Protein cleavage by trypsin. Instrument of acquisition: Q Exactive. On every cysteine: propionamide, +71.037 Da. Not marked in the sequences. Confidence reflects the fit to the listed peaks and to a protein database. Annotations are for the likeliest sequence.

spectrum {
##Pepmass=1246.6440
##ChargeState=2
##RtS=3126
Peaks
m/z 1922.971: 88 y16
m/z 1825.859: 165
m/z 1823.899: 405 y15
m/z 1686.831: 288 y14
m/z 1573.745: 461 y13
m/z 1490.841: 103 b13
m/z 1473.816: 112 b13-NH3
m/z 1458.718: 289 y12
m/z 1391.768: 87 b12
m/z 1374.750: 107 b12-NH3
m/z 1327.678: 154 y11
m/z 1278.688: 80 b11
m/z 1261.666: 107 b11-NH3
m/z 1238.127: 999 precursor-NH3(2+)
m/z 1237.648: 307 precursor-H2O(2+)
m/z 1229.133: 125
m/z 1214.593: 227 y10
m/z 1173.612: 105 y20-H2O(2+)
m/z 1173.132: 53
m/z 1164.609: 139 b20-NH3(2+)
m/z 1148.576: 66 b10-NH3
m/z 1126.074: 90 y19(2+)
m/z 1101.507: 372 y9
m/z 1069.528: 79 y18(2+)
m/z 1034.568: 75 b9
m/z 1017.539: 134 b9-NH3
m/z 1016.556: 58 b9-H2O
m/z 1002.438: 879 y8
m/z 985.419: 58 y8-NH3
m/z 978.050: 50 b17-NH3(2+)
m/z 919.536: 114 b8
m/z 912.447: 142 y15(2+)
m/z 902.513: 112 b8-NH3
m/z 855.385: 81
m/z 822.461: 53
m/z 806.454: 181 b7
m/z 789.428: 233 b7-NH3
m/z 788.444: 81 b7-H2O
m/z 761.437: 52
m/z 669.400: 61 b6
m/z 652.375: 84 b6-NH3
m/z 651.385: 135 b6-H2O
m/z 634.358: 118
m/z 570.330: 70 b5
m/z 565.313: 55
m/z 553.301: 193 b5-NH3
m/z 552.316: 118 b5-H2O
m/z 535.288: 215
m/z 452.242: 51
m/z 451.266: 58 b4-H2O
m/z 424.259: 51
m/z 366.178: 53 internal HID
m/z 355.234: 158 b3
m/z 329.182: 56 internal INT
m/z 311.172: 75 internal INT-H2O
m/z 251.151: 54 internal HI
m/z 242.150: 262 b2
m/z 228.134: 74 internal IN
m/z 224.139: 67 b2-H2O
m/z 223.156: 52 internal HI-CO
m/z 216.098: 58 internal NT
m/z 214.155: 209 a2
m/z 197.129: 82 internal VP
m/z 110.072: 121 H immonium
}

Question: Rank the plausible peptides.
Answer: QLINTVHIDMLIVPLRDEEDE, probability 99%

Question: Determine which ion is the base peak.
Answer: That's precursor-NH3(2+) at m/z 1238.127, in other words the whole peptide after loss of ammonia.